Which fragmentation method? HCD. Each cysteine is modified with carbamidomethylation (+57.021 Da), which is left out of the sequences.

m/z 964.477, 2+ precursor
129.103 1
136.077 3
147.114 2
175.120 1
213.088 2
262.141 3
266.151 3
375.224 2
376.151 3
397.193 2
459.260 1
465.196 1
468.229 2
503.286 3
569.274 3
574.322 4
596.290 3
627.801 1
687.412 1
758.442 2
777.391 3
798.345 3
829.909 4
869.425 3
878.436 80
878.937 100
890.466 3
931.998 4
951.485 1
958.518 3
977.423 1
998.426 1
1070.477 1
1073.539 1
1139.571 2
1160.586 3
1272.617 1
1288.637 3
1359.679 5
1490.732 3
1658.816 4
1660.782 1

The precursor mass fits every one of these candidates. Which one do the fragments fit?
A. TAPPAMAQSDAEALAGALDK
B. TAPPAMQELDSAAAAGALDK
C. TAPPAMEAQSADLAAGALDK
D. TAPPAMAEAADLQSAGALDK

Candidate A. Match counts for b and y ions: 17 for A, 11 for B, 12 for C and 12 for D.

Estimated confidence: 99%
Marked peaks: 878.94 -> y18++ M+1, 878.44 -> y18++, 1359.68 -> y14, 1658.82 -> y17, 574.32 -> y6, 829.91 -> y17++, 1160.59 -> y12, 503.29 -> y5, 958.52 -> y10, 569.27 -> b6, 596.29 -> PPAMAQ internal, 266.15 -> APP internal, 262.14 -> y2, 869.43 -> y18-H2O++, 1288.64 -> y13, 1490.73 -> y15, 147.11 -> y1, 397.19 -> PPAM internal, 758.44 -> y8, 468.23 -> PPAMA internal, 375.22 -> y3, 687.41 -> y7, 1073.54 -> y11, 129.10 -> y1-H2O